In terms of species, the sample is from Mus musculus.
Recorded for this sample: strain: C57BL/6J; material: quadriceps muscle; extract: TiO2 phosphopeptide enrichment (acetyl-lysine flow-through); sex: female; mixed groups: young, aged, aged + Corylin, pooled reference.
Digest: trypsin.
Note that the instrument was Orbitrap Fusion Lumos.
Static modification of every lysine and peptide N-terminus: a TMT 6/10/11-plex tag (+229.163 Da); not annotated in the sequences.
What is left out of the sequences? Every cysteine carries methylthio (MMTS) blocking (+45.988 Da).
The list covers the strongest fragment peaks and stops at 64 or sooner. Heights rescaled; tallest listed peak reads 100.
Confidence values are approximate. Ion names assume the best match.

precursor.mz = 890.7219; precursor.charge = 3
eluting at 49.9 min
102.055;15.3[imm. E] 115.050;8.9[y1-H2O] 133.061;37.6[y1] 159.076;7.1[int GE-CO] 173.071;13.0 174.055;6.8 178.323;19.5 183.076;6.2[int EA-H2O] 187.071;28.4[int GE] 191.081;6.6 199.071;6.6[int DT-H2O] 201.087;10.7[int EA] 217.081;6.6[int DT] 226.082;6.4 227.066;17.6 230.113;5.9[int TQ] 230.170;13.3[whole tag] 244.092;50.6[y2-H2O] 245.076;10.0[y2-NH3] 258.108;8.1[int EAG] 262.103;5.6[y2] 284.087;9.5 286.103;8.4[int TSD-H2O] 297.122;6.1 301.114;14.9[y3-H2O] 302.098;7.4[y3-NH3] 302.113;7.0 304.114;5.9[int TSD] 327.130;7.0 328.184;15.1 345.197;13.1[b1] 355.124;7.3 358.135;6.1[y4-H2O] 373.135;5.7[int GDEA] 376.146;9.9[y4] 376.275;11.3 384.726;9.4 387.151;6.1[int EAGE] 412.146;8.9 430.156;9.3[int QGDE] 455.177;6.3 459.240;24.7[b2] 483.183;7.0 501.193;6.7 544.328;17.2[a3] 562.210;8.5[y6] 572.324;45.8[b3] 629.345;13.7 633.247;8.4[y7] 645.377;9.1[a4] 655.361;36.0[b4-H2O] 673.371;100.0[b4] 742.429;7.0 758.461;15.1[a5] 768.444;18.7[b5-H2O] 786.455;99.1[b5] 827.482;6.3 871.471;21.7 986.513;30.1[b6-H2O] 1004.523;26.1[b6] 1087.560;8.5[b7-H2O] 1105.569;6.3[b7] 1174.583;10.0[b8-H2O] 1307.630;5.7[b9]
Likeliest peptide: DNLTLW(diox)TSDTQGDEAEAGEGGEN - 90%
PTMs: dioxidation on W6; Molecular formula: C105[13C]4H165N28[15N]O49; Monoisotopic mass: 2669.1415 Da; Precursor mass error: +0.9 ppm; Intensity explained: 78%; Backbone bonds with an ion: 13 of 22; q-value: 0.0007; Species: Mus musculus; Order not shown by the fragments: S8-D9, T10-E16, G18-E19